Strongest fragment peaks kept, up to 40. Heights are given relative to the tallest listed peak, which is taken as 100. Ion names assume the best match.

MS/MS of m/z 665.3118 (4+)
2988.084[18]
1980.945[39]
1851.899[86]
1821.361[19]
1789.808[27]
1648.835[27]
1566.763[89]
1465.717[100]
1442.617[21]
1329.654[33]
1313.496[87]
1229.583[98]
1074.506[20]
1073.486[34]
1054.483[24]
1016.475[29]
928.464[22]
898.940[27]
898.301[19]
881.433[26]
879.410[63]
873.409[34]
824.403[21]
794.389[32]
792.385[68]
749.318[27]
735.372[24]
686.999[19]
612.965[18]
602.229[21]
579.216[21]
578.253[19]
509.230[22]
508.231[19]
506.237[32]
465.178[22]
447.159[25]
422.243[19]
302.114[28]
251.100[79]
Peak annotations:
ion	m/z
y(4)	508.231
y(6) +NI	735.372
y(7) +G	792.385
y(8) +S	879.410
y(9) +H	1016.475
y(10) +G	1073.486
y(12) +GV	1229.583
y(14) +HV	1465.717
y(15) +T	1566.763
y(18) +GEV	1851.899
y(19) +E	1980.945
y(16)-NH3	1648.835
y(16)-H2O++	824.403
internal WD	302.114
internal WDY	465.178
internal WDYN	579.216
Peptide call: VWDYNEGEVTHVGVGHSGNIMAMR 90%
Chemical formula: C114H172N34O36S2 | Theoretical neutral mass: 2657.2115 Da | Mass error: +2.5 ppm | Explained intensity: 53% | Bond coverage: 11 of 23 | Source protein: Cilia- and flagella-associated protein 52 (Cfap52, Q5F201) | Taxon: Mus musculus | Observed mass: 2657.218 Da | Order not fixed by the main ion series: V1-N5, G7-V9, H11-V12, G13-V14, N19-I20, M21-R24

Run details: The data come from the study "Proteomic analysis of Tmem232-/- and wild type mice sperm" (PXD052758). The origin of the sample is Mus musculus. The study asks how loss of the transmembrane protein TMEM232 causes immotile, malformed sperm and male infertility in mice. Sperm from caudal epididymides of three Tmem232 knockout and three wild-type adult mice were compared by TMT-labelled quantitative proteomics. Cleavage enzyme: trypsin. The experiment used timsTOF Pro as its mass spectrometer. The peak lists were processed by MaxQuant, which moves fragments of known charge to their 1+ m/z.